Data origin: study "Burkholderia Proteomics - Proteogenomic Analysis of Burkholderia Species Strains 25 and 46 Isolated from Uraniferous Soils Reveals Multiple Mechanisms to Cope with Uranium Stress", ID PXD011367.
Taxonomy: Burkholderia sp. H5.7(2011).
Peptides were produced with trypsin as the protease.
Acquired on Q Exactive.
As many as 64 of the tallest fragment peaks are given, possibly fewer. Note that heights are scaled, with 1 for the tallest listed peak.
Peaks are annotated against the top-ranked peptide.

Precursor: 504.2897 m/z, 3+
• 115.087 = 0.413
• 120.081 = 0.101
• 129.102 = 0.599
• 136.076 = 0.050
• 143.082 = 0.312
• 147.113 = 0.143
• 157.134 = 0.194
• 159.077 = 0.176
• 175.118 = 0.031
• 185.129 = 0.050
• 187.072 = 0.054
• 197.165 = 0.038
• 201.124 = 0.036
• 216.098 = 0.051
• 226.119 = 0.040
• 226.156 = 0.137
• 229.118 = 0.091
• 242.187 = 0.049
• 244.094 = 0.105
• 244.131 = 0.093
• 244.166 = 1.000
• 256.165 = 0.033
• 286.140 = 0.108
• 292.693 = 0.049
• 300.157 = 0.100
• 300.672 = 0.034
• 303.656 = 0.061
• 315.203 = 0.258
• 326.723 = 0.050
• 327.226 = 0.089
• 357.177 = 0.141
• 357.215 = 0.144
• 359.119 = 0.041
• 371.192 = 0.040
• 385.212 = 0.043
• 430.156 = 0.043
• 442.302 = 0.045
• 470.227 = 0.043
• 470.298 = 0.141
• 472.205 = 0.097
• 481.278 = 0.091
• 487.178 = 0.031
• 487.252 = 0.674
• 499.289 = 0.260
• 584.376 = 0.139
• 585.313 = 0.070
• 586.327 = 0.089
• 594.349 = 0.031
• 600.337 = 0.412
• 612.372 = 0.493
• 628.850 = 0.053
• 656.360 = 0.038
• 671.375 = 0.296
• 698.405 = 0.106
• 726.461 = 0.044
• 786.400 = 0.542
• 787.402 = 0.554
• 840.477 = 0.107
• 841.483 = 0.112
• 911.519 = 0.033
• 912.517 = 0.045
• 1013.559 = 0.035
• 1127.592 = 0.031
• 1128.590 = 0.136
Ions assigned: 147.11 y1 | 244.17 y2 | 315.20 y3 | 487.25 y4 | 244.13 y4^2 | 600.34 y5 | 300.67 y5^2 | 671.38 y6 | 786.40 y7 | 1127.59 y10 | 143.08 b2 | 256.17 b3 | 499.29 b5 | 612.37 b6 | 840.48 b8 | 911.52 b9 | 129.10 y1-H2O | 226.16 y2-H2O | 470.23 y4-NH3 | 481.28 b5-H2O | 115.09 a2 | 584.38 a6 | 157.13 int(AI-CO) | 159.08 int(DA-CO) | 185.13 int(AI) | 187.07 int(DA) | 201.12 int(DL-CO) | 216.10 int(D[+57.0215]A-CO) | 229.12 int(DL) | 242.19 int(IK) | 244.09 int(D[+57.0215]A) | 286.14 int(ID[+57.0215]) | 300.16 int(LDA) | 357.18 int(AID[+57.0215]) | 357.22 int(IKD) | 470.30 int(IKDL) | 472.21 int(DAID[+57.0215]) | 787.40 y7 M+1 | 841.48 b8 M+1
Assignment: AAIKDLLDAID[+57.0215]APK
Assignment confidence: high, 90%
Mods: carbamidomethylation on D11
Molecular formula: C67H115N17O22
Monoisotopic mass: 1509.8403 Da
Share of listed intensity explained: 86%
Bonds covered: 12 of 13
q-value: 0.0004
Precursor neutral mass: 1509.847 Da
Stretches of unproven order: none